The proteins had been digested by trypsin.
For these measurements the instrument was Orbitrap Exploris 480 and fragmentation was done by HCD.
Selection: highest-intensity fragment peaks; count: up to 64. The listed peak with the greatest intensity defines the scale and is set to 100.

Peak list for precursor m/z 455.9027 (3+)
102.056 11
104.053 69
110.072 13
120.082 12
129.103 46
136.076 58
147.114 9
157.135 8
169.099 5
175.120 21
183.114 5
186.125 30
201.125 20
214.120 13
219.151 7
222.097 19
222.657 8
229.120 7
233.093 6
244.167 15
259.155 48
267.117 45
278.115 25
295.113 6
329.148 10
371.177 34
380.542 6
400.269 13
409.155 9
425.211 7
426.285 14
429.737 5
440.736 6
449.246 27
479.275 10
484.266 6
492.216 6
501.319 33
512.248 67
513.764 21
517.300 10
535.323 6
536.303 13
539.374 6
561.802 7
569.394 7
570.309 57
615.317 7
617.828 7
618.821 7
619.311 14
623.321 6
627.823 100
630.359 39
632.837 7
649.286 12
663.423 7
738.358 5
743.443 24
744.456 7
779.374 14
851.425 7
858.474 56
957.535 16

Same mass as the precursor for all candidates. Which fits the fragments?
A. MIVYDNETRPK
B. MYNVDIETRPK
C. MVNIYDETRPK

B: MYNVDIETRPK. Count of matched b and y ions: 6 for A, 14 for B and 6 for C.

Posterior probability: 0.99
Annotated peaks:
| m/z | ion |
|---|---|
| 104.053 | M immonium |
| 136.076 | Y immonium |
| 858.474 | y7 |
| 129.103 | y1-H2O |
| 267.117 | a2 |
| 630.359 | y5 |
| 501.319 | y4 |
| 743.443 | y6 |
| 957.535 | y8 |
| 244.167 | y2 |
| 536.303 | y9++ |
| 400.269 | y3 |
| 102.056 | E immonium |
| 479.275 | y8++ |
| 329.148 | internal NVD |
| 409.155 | b3 |
| 147.114 | y1 |
| 617.828 | y10++ |
| 295.113 | b2 |
| 492.216 | internal YNVD |
| 429.737 | y7++ |